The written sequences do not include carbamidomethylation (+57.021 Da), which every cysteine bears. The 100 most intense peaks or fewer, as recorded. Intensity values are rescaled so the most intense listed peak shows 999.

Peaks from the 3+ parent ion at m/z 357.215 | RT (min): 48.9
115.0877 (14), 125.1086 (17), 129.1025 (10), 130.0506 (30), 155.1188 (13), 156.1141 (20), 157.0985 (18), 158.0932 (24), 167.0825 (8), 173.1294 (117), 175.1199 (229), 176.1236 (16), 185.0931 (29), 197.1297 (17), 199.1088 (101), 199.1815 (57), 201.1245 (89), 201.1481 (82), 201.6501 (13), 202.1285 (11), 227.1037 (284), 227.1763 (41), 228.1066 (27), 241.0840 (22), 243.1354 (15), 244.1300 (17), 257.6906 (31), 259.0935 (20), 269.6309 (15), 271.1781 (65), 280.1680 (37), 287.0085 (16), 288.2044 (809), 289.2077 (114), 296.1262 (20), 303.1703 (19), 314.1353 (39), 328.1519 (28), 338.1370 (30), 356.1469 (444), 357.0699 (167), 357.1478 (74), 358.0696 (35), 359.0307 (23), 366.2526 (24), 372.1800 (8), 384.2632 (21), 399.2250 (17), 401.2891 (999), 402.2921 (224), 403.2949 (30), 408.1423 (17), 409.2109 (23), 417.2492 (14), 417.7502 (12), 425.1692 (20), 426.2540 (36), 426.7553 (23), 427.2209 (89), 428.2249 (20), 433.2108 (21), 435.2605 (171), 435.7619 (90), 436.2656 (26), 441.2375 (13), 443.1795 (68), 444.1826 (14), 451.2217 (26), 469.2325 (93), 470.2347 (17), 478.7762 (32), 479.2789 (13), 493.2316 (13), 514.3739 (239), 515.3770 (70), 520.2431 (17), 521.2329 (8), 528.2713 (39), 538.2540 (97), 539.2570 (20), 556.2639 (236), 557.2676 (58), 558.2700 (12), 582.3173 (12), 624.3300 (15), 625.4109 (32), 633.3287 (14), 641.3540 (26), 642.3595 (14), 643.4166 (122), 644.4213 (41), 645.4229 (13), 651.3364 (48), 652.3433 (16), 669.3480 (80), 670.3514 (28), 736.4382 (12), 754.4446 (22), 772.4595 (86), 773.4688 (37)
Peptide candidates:
- LSPEELLLR [99%]
Modified residues: none
Theoretical neutral mass: 1068.6179 Da
Residues the ladder does not order: none
Annotated peaks:
175.1199: y1
288.2044: y2
401.2891: y3
201.1481: y3^2+
514.3739: y4
257.6906: y4^2+
643.4166: y5
772.4595: y6
435.2605: y7^2+
478.7762: y8^2+
201.1245: b2
427.2209: b4
556.2639: b5
669.3480: b6
158.0932: y1-NH3
271.1781: y2-NH3
384.2632: y3-NH3
625.4109: y5-H2O
754.4446: y6-H2O
426.2540: y7-H2O^2+
280.1680: b3-H2O
409.2109: b4-H2O
538.2540: b5-H2O
651.3364: b6-H2O
173.1294: a2
399.2250: a4
528.2713: a5
641.3540: a6
157.0985: internal-SP-CO
167.0825: internal-SP-H2O
185.0931: internal-SP
199.1088: internal-PE-CO
199.1815: internal-LL-CO
227.1037: internal-PE
227.1763: internal-LL
241.0840: internal-EE-H2O
243.1354: internal-EL
259.0935: internal-EE
296.1262: internal-SPE-H2O
314.1353: internal-SPE
338.1370: internal-PEE-H2O
356.1469: internal-PEE
372.1800: internal-EEL
443.1795: internal-SPEE
469.2325: internal-PEEL
582.3173: internal-PEELL
176.1236: y1 M+1
201.6501: y3^2+ M+1
202.1285: b2 M+1
228.1066: internal-PE M+1
289.2077: y2 M+1
357.1478: internal-PEE M+1
402.2921: y3 M+1
403.2949: y3 M+2
426.7553: y7-H2O^2+ M+1
428.2249: b4 M+1
435.7619: y7^2+ M+1
436.2656: y7^2+ M+2
444.1826: internal-SPEE M+1
470.2347: internal-PEEL M+1
479.2789: y8^2+ M+1
515.3770: y4 M+1
539.2570: b5-H2O M+1
557.2676: b5 M+1
558.2700: b5 M+2
642.3595: a6 M+1
644.4213: y5 M+1
645.4229: y5 M+2
652.3433: b6-H2O M+1
670.3514: b6 M+1
773.4688: y6 M+1

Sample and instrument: This one is from Homo sapiens. Cleaved with trypsin. The technique used to fragment the peptides was HCD.